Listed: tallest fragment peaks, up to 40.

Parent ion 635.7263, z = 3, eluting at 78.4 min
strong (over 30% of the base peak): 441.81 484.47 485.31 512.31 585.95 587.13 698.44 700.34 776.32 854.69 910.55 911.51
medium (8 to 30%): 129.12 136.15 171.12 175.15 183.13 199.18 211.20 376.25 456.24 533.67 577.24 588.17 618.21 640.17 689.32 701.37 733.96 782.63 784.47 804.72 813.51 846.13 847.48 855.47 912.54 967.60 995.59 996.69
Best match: RELLKELLPLIGQNLR (0.99)
Mass error: -0.0 ppm
Peak assignments:
* 910.55 = y8
* 587.13 = y5
* 700.34 = y6
* 512.31 = b4 or y9++
* 441.81 = b7++
* 995.59 = b8
* 129.12 = a1
* 813.51 = y7
* 175.15 = y1
* 456.24 = y8++
* 588.17 = y5 iso1
* 996.69 = b8 iso1
* 701.37 = y6 iso1

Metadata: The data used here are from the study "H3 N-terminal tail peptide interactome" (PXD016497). Species of origin: Xenopus laevis. Sample details: material: egg extract; extract: biotinylated H3.3 N-terminal tail peptide pull-down, streptavidin beads. The peptides result from digestion with trypsin. The instrument in this experiment was Orbitrap Fusion; ions were fragmented by HCD. Expect fragment mass errors of up to 0.5 m/z.